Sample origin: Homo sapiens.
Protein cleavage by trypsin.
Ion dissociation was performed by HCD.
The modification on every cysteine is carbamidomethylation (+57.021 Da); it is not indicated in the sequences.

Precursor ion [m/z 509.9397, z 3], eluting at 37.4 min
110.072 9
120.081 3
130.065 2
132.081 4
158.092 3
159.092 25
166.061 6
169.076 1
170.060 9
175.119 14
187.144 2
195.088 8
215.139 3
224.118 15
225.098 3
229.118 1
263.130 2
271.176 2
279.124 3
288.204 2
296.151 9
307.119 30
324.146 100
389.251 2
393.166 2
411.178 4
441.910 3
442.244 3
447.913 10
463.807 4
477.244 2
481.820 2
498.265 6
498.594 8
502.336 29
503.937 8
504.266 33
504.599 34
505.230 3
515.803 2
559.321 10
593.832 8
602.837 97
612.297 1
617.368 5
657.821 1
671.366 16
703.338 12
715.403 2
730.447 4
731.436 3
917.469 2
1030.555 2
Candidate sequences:
  WHSSSGRLDLTLR | almost certain, 99%
Modifications: none
Chemical formula: C66H106N22O20
Precursor mass error: +1.2 ppm
Share of listed intensity explained: 77%
Cleavages seen: 10 of 12
Measured neutral mass: 1526.797 Da
Residues whose order the peaks leave open: S5-R7
Fragment matches:
y1 +R	175.119
y2 +L	288.204
y3 +T	389.251
y4 +L	502.336
y5 +D	617.368
y6 +L	730.447
y9++ +SGR	515.803
y10++ +S	559.321
y11++ +S	602.837
y12++ +H	671.366
y12+++	447.913
b2 +WH	324.146
b3 +S	411.178
y1-NH3	158.092
y2-NH3	271.176
y11-H2O++	593.832
b3-H2O	393.166
b9-NH3++	505.230
b11-NH3++	612.297
a2	296.151
prec-H2O+++	503.937
prec-NH3+++	504.266
int LT-CO	187.144
int LT	215.139
int HS	225.098
int LD	229.118
int GRLD	442.244
imm H	110.072
imm W	159.092
prec-NH3+++ iso1	504.599